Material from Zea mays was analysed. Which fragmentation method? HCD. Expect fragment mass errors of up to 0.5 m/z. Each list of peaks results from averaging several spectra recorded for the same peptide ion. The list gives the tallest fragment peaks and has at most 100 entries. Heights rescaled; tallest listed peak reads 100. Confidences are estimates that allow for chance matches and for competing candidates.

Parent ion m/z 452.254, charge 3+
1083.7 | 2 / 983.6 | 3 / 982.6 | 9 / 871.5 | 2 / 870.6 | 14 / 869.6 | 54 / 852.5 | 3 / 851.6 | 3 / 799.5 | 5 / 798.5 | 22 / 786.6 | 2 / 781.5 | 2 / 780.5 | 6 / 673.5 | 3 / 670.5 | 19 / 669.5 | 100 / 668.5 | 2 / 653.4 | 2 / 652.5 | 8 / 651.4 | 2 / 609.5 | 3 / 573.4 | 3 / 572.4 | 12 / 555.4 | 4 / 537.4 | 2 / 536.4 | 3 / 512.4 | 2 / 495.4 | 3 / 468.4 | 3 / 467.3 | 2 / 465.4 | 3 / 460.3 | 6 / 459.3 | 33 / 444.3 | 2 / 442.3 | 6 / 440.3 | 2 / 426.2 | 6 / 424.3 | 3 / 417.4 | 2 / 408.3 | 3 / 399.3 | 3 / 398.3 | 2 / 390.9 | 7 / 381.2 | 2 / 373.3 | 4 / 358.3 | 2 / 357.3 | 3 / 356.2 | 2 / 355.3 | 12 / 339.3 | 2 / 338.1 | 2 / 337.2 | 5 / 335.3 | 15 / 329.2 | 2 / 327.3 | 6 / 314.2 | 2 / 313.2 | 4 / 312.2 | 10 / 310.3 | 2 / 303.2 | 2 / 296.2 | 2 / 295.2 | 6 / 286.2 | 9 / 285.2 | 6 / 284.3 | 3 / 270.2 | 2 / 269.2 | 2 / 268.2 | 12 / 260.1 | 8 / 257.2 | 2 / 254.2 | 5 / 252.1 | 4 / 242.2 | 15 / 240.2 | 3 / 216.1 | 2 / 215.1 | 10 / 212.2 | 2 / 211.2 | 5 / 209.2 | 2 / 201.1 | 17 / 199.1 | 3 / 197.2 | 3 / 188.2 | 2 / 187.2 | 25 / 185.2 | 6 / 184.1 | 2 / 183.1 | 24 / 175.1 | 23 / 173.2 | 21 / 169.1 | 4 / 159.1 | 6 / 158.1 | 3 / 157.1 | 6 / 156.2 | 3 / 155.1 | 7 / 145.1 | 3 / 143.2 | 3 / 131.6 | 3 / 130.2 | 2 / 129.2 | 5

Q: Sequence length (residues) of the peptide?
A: Residues: 12.

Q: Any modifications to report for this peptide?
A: No, none.

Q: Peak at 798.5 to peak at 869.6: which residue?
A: That is a gap of 71.1, so it matches alanine (A) (residue mass 71.0).

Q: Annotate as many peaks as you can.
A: 175.1 is y1 | 312.2 is y2 | 459.3 is y3 | 572.4 is y4 | 669.5 is y5 | 798.5 is y6 | 869.6 is y7 | 982.6 is y8 | 1083.7 is y9 | 201.1 is b2 | 373.3 is b4 | 187.2 is b4^2 | 295.2 is y2-NH3 | 442.3 is y3-NH3 | 555.4 is y4-NH3 | 651.4 is y5-H2O | 652.5 is y5-NH3 | 183.1 is b2-H2O | 254.2 is b3-H2O | 355.3 is b4-H2O | 468.4 is b5-H2O | 173.2 is a2 | 356.2 is b4-H2O+i | 460.3 is y3+i | 573.4 is y4+i | 653.4 is y5-NH3+i | 670.5 is y5+i | 799.5 is y6+i | 870.6 is y7+i | 983.6 is y8+i

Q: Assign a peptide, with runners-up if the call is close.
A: LSATIAEPIFHR, 0.99

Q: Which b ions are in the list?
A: b2 and b4.

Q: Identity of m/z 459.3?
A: m/z 459.3 corresponds to y3, i.e. the last 3 residues (FHR), charge 1+.

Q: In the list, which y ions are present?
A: y1, y2, y3, y4, y5, y6, y7, y8 and y9.

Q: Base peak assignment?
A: m/z 669.5 is labelled y5, which refers to the last 5 residues (PIFHR), charge 1+.